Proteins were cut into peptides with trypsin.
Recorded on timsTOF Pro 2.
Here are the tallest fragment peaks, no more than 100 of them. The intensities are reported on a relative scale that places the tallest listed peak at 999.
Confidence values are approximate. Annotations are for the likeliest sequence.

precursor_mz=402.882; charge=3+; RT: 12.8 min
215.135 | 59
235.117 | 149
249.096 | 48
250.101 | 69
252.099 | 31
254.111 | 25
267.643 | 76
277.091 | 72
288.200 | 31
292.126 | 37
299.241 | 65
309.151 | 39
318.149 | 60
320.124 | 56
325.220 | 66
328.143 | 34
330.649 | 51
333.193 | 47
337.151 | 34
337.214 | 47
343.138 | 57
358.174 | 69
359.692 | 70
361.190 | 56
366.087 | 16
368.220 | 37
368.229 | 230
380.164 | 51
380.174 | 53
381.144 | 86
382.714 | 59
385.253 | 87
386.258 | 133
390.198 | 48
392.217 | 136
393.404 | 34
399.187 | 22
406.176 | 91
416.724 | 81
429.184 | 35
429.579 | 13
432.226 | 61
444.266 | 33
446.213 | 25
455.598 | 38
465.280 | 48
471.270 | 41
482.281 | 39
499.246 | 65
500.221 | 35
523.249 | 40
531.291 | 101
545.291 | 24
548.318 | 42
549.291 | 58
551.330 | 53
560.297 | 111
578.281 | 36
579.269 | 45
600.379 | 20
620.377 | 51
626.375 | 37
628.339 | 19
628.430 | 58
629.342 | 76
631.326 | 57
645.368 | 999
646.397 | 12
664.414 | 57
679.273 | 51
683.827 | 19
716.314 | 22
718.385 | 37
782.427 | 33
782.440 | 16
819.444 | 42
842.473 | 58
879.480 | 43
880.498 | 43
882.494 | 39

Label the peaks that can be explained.
288.200: y2
385.253: y3
548.318: y4
645.368: y5
782.427: y6
879.480: y7
368.229: y3-NH3
531.291: y4-NH3
628.339: y5-NH3
358.174: internal PYP

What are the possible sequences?
AQQPHPYPLR
Confidence: 99%

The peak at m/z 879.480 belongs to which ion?
mz=879.480; ion=y7; description=the last 7 residues (PHPYPLR), charge 1+

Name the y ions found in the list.
y2, y3, y4, y5, y6 and y7.

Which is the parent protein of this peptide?
Integrin alpha-D (Itgad, Q3V0T4), residues 840 to 849.